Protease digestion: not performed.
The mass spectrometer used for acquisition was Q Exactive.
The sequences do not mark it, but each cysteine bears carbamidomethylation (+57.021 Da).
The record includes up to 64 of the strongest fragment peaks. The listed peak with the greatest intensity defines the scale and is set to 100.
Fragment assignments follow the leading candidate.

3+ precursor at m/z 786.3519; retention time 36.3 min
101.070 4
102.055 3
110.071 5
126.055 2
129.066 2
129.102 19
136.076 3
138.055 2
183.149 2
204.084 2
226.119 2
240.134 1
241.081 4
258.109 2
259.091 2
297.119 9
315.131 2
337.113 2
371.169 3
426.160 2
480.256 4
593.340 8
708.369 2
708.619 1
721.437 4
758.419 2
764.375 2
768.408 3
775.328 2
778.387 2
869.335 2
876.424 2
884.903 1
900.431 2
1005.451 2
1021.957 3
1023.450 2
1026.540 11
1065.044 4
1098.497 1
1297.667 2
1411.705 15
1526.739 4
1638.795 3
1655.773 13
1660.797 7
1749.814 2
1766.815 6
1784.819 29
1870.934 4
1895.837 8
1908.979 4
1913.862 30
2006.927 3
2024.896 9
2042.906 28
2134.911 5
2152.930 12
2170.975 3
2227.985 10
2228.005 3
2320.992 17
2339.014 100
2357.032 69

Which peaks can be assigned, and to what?
y4+	480.256
y5+	593.340
y6+	721.437
y9+	1026.540
y11+	1297.667
y12+	1411.705
y13+	1526.739
y14+	1655.773
y15+	1784.819
y16+	1913.862
y17+	2042.906
y17++	1021.957
y18+	2170.975
y19+	2227.985
b3+	315.131
y15-H2O+	1766.815
y16-H2O+	1895.837
y17-H2O+	2024.896
b3-H2O+	297.119
b4-H2O+	426.160
a1+	102.055
parent+	2357.032
int(EE-H2O)	241.081
int(QE)	258.109
int(EE)	259.091
imm Q	101.070

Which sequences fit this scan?
EGQEEEEDNRDSSMKLSFRA
Certainty: 99%